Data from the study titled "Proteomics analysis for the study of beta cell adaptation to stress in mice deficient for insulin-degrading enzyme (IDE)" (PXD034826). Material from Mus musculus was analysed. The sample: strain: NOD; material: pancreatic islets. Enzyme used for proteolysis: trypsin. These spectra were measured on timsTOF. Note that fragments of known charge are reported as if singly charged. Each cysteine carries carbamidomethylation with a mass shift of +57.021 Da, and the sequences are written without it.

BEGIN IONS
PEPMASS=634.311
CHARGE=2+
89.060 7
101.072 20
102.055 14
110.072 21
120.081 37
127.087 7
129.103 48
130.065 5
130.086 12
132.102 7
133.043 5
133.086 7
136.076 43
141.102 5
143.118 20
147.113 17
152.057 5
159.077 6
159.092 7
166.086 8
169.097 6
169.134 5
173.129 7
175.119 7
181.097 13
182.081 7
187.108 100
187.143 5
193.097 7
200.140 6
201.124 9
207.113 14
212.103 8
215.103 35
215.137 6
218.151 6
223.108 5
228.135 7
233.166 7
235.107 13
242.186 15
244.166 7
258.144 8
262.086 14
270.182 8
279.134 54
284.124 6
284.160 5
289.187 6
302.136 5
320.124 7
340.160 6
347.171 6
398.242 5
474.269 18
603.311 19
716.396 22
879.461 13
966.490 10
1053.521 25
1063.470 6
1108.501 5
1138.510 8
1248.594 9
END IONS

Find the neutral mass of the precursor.
1266.607 Da [(m/z − 1.00728) × 2].

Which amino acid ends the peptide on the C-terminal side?
The residue is lysine (K).

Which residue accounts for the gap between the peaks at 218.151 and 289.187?
It works out to 71.036, which fits alanine (A) (residue mass 71.037).

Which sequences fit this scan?
1. DVSSYLEGQAAK (confidence 99%)

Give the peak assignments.
- y1, 147.113
- y2, 218.151
- y3, 289.187
- y5, 474.269
- y6, 603.311
- y7, 716.396
- y8, 879.461
- y9, 966.490
- y10, 1053.521
- b2, 215.103
- b3, 302.136
- y1-18, 129.103
- y1-17, 130.086
- y2-18, 200.140
- y2-17, 201.124
- b3-18, 284.124
- a2, 187.108
- imm(Q), 101.072
- imm(E), 102.055
- imm(Y), 136.076

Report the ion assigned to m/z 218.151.
At m/z 218.151: y2, corresponding to the last 2 residues (AK), charge 1+.

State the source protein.
Pro-glucagon (Gcg, P55095), residues 106 to 117.

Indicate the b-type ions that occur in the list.
b2 and b3.

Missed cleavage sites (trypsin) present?
There are none.